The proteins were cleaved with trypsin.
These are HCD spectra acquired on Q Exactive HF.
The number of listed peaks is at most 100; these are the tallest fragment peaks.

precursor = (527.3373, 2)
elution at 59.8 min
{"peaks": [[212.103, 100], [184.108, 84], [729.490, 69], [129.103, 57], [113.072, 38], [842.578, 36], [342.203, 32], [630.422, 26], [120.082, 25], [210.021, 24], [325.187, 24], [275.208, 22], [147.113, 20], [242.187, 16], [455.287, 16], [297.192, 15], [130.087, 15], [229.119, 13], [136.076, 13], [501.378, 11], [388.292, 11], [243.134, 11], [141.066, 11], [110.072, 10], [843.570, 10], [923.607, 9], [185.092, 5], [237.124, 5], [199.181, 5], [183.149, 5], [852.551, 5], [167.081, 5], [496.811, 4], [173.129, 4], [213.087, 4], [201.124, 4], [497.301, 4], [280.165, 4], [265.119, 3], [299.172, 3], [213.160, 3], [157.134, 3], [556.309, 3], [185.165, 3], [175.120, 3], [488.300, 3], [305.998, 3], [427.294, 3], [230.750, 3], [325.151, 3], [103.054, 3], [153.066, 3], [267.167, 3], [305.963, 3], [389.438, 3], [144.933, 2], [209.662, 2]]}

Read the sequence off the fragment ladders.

The uncharged mass of the precursor at m/z 527.3373 (2+) is 1052.660 Da.

For the y series, read from the C-terminus and start from water plus a proton (19.018):
y1 147.113: +128.095 = K
y2 275.208: +128.095 = K
y3 388.292: +113.084 = L/I
y4 501.378: +113.086 = L/I
y5 630.422: +129.044 = E
y6 729.490: +99.068 = V
y7 842.578: +113.088 = L/I
What remains between the final y ion and the whole peptide (MH+)? 211.09 = a gap that fits N + P (order open)

Series: b; read from: N-terminus; start: a proton (1.007):
b1 141.066: +140.059 = N with the terminal +26.02
b2 212.103: +71.037 = A
b3 325.187: +113.084 = L/I

The peptide comes out as (+26)-NALVEIIKK, calculated mass 1052.659 Da. These steps cannot tell L from I.

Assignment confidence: 85%
Peak annotations: 113.07 a1, 129.10 y1-H2O, 130.09 y1-NH3, 141.07 b1, 147.11 y1, 184.11 a2, 185.17 internal LV-CO, 201.12 internal VE-CO, 212.10 b2, 213.16 internal LV, 229.12 internal VE, 242.19 internal IK, 243.13 internal EI, 275.21 y2, 297.19 a3, 325.19 b3, 342.20 internal LVE, 388.29 y3, 455.29 internal LVEI, 501.38 y4, 630.42 y5, 729.49 y6, 842.58 y7